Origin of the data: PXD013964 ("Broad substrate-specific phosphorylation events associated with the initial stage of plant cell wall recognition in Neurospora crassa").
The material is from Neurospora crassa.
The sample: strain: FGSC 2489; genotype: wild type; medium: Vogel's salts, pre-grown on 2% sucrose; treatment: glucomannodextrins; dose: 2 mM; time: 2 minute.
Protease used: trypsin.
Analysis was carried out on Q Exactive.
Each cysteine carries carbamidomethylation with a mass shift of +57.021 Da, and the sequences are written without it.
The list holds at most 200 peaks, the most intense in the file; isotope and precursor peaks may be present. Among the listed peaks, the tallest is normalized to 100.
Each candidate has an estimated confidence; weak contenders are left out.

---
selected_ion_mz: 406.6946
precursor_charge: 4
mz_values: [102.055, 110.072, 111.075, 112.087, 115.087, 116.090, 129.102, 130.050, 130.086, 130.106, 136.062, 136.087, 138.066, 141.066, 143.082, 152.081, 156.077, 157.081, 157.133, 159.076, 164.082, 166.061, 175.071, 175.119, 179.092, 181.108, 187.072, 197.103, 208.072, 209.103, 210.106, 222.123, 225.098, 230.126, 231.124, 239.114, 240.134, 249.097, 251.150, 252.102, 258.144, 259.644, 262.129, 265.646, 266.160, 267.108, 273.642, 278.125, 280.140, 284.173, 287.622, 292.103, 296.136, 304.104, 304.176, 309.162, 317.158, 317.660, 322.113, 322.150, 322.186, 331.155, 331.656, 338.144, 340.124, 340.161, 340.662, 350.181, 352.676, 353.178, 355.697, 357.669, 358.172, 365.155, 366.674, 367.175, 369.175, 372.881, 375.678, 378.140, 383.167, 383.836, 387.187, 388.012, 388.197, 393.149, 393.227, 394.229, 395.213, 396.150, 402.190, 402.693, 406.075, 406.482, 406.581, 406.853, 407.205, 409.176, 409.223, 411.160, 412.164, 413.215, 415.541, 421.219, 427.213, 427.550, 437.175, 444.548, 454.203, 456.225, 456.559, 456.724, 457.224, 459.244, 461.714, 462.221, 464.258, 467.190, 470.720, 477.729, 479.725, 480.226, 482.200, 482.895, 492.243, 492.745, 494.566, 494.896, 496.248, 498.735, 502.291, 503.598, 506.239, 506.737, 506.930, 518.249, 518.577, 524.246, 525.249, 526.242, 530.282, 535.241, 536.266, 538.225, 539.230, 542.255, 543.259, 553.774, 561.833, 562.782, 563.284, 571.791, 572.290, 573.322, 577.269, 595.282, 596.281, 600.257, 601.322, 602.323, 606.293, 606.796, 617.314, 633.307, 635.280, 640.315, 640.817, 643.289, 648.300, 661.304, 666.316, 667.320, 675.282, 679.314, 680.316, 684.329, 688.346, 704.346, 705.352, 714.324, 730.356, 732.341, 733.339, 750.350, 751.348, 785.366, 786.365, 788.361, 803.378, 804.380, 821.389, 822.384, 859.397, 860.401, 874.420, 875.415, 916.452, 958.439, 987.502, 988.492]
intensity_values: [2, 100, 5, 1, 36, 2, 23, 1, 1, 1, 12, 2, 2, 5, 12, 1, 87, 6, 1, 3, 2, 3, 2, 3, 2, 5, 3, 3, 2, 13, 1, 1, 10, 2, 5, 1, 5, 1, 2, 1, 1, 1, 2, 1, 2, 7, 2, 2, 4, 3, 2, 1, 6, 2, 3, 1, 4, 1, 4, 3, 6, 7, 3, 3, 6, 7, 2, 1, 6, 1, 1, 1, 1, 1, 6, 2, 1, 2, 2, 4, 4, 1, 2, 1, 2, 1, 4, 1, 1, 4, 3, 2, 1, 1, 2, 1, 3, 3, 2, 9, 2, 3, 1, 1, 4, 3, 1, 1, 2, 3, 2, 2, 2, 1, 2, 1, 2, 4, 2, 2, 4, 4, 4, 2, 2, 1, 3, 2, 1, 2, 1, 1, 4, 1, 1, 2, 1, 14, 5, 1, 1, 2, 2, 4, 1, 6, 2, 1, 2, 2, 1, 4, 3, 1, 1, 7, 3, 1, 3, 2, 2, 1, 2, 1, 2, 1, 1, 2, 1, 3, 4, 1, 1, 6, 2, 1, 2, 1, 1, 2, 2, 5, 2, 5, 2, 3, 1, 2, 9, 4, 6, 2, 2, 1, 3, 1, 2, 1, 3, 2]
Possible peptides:
1) AADSHALHAAHEEKH - secure, 99%
Mods: none; Elemental formula: C68H102N24O23; Precursor mass error: -3.5 ppm; Organism: Neurospora crassa; Precursor neutral mass: 1622.749 Da; Residues the ladder does not order: none
Assigned peaks: {"156.077": "y1", "284.173": "y2", "413.215": "y3", "542.255": "y4", "679.314": "y5", "340.161": "y5(2+)", "750.350": "y6", "375.678": "y6(2+)", "821.389": "y7", "958.439": "y8", "479.725": "y8(2+)", "536.266": "y9(2+)", "571.791": "y10(2+)", "640.315": "y11(2+)", "427.213": "y11(3+)", "456.225": "y12(3+)", "494.566": "y13(3+)", "518.249": "y14(3+)", "143.082": "b2", "482.200": "b5", "666.316": "b7", "803.378": "b8", "402.190": "b8(2+)", "874.420": "b9", "138.066": "y1-H2O", "266.160": "y2-H2O", "524.246": "y4-H2O", "661.304": "y5-H2O", "331.155": "y5-H2O(2+)", "732.341": "y6-H2O", "366.674": "y6-H2O(2+)", "470.720": "y8-H2O(2+)", "562.782": "y10-H2O(2+)", "648.300": "b7-H2O", "785.366": "b8-H2O", "115.087": "a2", "454.203": "a5", "159.076": "int. AD-CO", "181.108": "int. HA-CO", "187.072": "int. AD", "197.103": "int. SH-CO", "209.103": "int. HA", "225.098": "int. SH", "239.114": "int. HE-CO", "240.134": "int. EK-H2O", "249.097": "int. HE-H2O", "251.150": "int. LH", "258.144": "int. EK", "267.108": "int. HE", "278.125": "int. SHA-H2O", "280.140": "int. HAA", "296.136": "int. SHA", "322.113": "int. DSH-H2O", "322.186": "int. HAL", "338.144": "int. AHE", "340.124": "int. DSH", "369.175": "int. EEK-H2O", "378.140": "int. HEE-H2O", "387.187": "int. EEK", "393.227": "int. ALHA", "396.150": "int. HEE", "411.160": "int. ADSH", "459.244": "int. HALH", "467.190": "int. AHEE", "102.055": "imm(E)", "110.072": "imm(H)", "111.075": "imm(H) 13C", "116.090": "a2 13C", "157.081": "y1 13C", "210.106": "int. HA 13C", "331.656": "y5-H2O(2+) 13C", "340.662": "y5(2+) 13C", "367.175": "y6-H2O(2+) 13C", "394.229": "int. ALHA 13C", "402.693": "b8(2+) 13C", "412.164": "int. ADSH 13C", "427.550": "y11(3+) 13C", "456.559": "y12(3+) 13C", "480.226": "y8(2+) 13C", "494.896": "y13(3+) 13C", "525.249": "y4-H2O 13C", "543.259": "y4 13C", "563.284": "y10-H2O(2+) 13C", "572.290": "y10(2+) 13C", "640.817": "y11(2+) 13C", "667.320": "b7 13C", "680.316": "y5 13C", "733.339": "y6-H2O 13C", "751.348": "y6 13C", "786.365": "b8-H2O 13C", "804.380": "b8 13C"}